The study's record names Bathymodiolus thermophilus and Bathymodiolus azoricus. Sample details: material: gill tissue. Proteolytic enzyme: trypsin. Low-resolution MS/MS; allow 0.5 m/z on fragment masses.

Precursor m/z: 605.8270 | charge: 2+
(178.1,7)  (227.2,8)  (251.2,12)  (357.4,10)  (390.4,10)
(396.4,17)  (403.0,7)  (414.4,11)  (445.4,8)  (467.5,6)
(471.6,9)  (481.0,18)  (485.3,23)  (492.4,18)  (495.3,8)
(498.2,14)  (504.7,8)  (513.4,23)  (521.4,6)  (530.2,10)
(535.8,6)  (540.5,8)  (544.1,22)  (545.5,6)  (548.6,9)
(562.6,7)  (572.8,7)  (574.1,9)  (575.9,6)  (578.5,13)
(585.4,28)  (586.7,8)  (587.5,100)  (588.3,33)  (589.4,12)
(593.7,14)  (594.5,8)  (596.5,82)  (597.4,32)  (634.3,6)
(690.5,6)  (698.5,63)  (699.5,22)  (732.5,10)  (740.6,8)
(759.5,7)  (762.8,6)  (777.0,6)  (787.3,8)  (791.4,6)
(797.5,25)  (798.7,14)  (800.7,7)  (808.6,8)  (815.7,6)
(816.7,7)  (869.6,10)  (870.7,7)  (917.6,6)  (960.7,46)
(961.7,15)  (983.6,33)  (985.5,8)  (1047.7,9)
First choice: YSYVLNNPLK (near certain, 99%)
Molecular formula: C57H87N13O16
Precursor mass error: +0.1 ppm
Share of listed intensity explained: 41%
Bond coverage: 6 of 9
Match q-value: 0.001
Neutral mass: 1209.639 Da
Identified fragments:
357.4 y3
585.4 y5
698.5 y6
797.5 y7
960.7 y8
481.0 y8++
1047.7 y9
251.2 b2
414.4 b3
513.4 b4
495.3 b4-H2O
485.3 a4
596.5 p-H2O++
699.5 y6 M+1
798.7 y7 M+1
961.7 y8 M+1